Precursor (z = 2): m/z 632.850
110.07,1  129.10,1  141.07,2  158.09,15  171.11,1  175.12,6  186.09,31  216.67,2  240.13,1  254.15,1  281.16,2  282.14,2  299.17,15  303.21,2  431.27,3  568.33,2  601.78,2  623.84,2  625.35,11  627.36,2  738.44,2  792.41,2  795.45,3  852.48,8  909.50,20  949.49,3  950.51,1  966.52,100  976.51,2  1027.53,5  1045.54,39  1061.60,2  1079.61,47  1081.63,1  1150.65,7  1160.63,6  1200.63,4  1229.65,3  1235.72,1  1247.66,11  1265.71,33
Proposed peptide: NAIGGGGIGHQKR (prob. 99%)
PTMs: none; Theoretical neutral mass: 1263.6796 Da; Share of listed intensity explained: 70%; Bond coverage: 12 of 12; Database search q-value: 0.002; Protein's organism: Homo sapiens
Assigned peaks:
y10 966.52
y11 1079.61
b2 186.09
y9 909.50
a2 158.09
b3 299.17
y5 625.35
y8 852.48
y12 1150.65
y1 175.12
y10-NH3 949.49
y3 431.27
y7 795.45
y4 568.33
y2 303.21
b3-NH3 282.14
precursor-H2O(2+) 623.84
y6 738.44
b3-H2O 281.16
immonium H 110.07
int(IG) 171.11

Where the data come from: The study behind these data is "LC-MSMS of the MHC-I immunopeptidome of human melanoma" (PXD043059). Source species: Homo sapiens. Recorded for this sample: extract: MHC class I immunoprecipitated peptides. These are peptides measured without any protease digest. Acquired on orbitrap.